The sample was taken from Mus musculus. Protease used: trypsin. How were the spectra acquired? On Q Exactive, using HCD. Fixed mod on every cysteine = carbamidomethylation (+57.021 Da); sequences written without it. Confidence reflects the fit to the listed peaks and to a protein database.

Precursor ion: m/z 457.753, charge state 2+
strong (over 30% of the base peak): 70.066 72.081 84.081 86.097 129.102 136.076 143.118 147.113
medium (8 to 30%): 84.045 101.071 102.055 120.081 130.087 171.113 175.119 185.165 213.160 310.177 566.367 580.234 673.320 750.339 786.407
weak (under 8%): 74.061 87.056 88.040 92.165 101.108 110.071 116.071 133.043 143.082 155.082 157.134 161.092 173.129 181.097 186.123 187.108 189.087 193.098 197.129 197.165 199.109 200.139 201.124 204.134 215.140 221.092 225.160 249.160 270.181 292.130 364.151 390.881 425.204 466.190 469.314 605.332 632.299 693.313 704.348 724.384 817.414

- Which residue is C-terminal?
  Lysine, i.e. K.

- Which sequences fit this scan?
  KLTFDYK
Est. probability: 0.99

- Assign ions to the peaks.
  74.061 imm. T
84.081 imm. K-17
86.097 imm. L/I
88.040 imm. D
101.108 a_1
120.081 imm. F
129.102 y_1-18
130.087 y_1-17
136.076 imm. Y
147.113 y_1
225.160 b_2-17
310.177 y_2
364.151 int TFD
425.204 y_3
605.332 b_5
673.320 y_5
786.407 y_6

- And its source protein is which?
  Serine/threonine-protein phosphatase 2A activator (Ptpa, P58389), residues 63 to 69.

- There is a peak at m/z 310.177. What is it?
  Peak m/z 310.177 -> y_2: the last 2 residues (YK), charge 1+.